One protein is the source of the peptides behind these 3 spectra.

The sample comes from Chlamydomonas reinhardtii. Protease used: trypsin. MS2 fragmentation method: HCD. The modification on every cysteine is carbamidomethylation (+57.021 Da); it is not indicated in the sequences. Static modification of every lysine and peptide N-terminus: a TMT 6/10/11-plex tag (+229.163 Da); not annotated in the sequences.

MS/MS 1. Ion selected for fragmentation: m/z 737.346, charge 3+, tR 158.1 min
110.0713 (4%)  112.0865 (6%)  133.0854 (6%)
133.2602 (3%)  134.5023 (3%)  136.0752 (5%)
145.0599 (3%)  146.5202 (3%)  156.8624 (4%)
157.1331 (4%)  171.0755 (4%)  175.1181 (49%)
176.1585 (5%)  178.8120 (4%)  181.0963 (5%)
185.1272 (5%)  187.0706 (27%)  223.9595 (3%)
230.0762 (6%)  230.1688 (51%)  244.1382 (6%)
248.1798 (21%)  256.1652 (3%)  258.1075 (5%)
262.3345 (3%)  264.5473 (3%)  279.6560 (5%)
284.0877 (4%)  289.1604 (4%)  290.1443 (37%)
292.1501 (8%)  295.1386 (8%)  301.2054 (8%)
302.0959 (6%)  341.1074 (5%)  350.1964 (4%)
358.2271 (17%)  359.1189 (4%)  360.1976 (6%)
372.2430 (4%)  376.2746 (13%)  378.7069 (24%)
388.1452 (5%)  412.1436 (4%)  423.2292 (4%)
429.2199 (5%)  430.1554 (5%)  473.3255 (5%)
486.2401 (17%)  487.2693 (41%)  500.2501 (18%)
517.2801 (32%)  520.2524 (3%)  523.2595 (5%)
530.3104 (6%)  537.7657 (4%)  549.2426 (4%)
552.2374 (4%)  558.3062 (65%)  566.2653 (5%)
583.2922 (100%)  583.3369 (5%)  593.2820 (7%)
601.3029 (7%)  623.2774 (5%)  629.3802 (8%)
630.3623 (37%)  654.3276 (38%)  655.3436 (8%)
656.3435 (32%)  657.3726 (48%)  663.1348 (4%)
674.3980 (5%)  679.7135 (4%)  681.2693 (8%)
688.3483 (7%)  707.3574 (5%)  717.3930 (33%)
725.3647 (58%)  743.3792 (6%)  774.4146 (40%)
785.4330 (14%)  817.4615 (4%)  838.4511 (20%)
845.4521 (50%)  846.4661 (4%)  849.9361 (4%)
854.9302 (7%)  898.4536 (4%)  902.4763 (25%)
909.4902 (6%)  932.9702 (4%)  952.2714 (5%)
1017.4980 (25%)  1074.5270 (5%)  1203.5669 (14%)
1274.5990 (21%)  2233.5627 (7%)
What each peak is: 175.1181 -> y1 +R; 289.1604 -> y3 +GG; 360.1976 -> y4 +A; 681.2693 -> y7 +PGS[+79.9663]; 301.2054 -> b1 +A; 517.2801 -> b3 +SE; 630.3623 -> b4 +L; 717.3930 -> b5 +S; 774.4146 -> b6 +G; 845.4521 -> b7 +A; 902.4763 -> b8 +G; 1017.4980 -> b9 +D; 1074.5270 -> b10 +G; 1203.5669 -> b11 +E; 1274.5990 -> b12 +A; 429.2199 -> y5-H3PO4; 486.2401 -> y6-H3PO4; 583.2922 -> y7-H3PO4; 292.1501 -> y7-H3PO4++; 654.3276 -> y8-H3PO4; 725.3647 -> y9-H3PO4; 838.4511 -> y10-H3PO4; 909.4902 -> y11-H3PO4; 817.4615 -> a7; 145.0599 -> internal-SG; 157.1331 -> internal-AL-CO; 185.1272 -> internal-AL; 187.0706 -> internal-GE; 230.0762 -> internal-GDG; 256.1652 -> internal-ALA; 258.1075 -> internal-GEA; 284.0877 -> internal-DGE-H2O; 302.0959 -> internal-DGE; 359.1189 -> internal-GDGE; 112.0865 -> R-NH3 immonium; 230.1688 -> cleaved tag
Likeliest peptide: ASELSGAGDGEALAAPGS[+79.9663]AGGR [very high, 99%]

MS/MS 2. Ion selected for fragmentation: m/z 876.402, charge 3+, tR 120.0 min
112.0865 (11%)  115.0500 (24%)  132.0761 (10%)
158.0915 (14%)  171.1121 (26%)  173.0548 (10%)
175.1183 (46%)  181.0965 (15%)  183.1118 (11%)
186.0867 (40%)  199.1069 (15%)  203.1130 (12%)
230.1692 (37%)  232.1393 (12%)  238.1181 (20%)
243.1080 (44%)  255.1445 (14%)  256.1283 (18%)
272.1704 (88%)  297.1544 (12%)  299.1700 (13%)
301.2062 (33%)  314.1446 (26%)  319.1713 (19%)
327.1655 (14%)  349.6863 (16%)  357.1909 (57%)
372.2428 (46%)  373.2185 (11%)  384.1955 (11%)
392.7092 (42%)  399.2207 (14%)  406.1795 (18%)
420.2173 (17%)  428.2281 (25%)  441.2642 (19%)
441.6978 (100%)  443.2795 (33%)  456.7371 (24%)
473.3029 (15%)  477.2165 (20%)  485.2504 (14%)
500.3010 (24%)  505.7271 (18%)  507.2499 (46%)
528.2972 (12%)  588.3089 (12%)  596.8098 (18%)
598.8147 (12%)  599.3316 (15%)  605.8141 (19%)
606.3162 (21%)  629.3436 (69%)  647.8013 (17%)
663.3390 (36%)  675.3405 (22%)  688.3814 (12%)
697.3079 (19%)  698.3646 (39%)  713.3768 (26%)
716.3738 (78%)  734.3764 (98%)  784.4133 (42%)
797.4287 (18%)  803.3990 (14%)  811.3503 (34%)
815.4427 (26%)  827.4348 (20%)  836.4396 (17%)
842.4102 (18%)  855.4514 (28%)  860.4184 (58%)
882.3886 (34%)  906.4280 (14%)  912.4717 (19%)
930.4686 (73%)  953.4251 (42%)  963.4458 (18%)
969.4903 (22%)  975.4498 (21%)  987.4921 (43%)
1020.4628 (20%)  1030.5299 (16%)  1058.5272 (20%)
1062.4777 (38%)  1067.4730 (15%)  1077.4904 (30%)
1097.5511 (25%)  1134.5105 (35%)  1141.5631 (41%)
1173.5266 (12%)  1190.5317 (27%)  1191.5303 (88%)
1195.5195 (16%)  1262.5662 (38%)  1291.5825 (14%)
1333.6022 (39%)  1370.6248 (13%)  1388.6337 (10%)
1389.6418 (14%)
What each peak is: 175.1183 -> y1 +R; 272.1704 -> y2 +P; 373.2185 -> y3 +T; 588.3089 -> y5 +SQ; 675.3405 -> y6 +S; 803.3990 -> y8 +GA; 860.4184 -> y9 +G; 975.4498 -> y10 +D; 1062.4777 -> y11 +S; 1190.5317 -> y13 +GA; 1291.5825 -> y14 +T; 1388.6337 -> y15 +P; 301.2062 -> b1 +A; 372.2428 -> b2 +A; 443.2795 -> b3 +A; 500.3010 -> b4 +G; 629.3436 -> b5 +E; 716.3738 -> b6 +S; 815.4427 -> b7 +V; 930.4686 -> b8 +D; 987.4921 -> b9 +G; 1058.5272 -> b10 +A; 158.0915 -> y1-NH3; 255.1445 -> y2-NH3; 842.4102 -> y9-H2O; 1370.6248 -> y15-H2O; 698.3646 -> b6-H2O; 797.4287 -> b7-H2O; 1141.5631 -> b11-H3PO4; 688.3814 -> a6; 1030.5299 -> a10; 186.0867 -> internal-GGA; 238.1181 -> internal-PTG-H2O; 256.1283 -> internal-PTG; 327.1655 -> internal-QTP; 112.0865 -> R-NH3 immonium; 230.1692 -> cleaved tag; 1389.6418 -> y15 M+1
Likeliest peptide: AAAGESVDGAT[+79.9663]PTGASDGGASSQTPR [very high, 99%]

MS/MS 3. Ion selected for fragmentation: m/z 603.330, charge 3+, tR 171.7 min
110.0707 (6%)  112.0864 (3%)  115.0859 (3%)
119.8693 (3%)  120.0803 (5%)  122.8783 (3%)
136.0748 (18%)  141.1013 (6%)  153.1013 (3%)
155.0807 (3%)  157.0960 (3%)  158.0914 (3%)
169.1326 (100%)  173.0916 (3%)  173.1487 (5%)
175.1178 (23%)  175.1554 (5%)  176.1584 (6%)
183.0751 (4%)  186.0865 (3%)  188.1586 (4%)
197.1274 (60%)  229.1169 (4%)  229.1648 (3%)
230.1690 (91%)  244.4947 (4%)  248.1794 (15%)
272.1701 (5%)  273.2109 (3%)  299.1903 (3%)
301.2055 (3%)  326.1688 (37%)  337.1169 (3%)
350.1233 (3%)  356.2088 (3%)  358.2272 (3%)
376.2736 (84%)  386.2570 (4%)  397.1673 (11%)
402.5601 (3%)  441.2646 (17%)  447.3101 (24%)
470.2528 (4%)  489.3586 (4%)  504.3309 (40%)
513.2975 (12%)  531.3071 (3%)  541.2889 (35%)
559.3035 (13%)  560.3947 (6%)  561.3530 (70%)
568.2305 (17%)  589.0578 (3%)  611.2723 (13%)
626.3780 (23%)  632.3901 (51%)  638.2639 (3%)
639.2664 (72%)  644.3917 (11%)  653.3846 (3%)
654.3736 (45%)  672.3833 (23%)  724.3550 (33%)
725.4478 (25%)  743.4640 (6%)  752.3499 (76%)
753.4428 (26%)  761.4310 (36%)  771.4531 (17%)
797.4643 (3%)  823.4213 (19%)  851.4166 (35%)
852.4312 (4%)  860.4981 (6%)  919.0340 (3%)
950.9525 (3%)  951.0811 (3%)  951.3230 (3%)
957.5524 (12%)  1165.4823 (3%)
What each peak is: 376.2736 -> y1 +K; 447.3101 -> y2 +A; 504.3309 -> y3 +G; 561.3530 -> y4 +G; 632.3901 -> y5 +A; 761.4310 -> y6 +E; 860.4981 -> y7 +V; 957.5524 -> y8 +P; 397.1673 -> b1 +S[+79.9663]; 568.2305 -> b4 +GGG; 639.2664 -> b5 +A; 752.3499 -> b6 +L; 851.4166 -> b7 +V; 356.2088 -> b2-H3PO4; 470.2528 -> b4-H3PO4; 541.2889 -> b5-H3PO4; 654.3736 -> b6-H3PO4; 753.4428 -> b7-H3PO4; 611.2723 -> a5; 724.3550 -> a6; 823.4213 -> a7; 169.1326 -> internal-VP-CO; 186.0865 -> internal-GGA; 197.1274 -> internal-VP; 229.1169 -> internal-VE; 326.1688 -> internal-PVE; 230.1690 -> cleaved tag
Likeliest peptide: S[+79.9663]GGGALVPVEAGGAK [very high, 99%]

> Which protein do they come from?
Uncharacterized protein (CHLRE_01g034500v5, A0A2K3E742).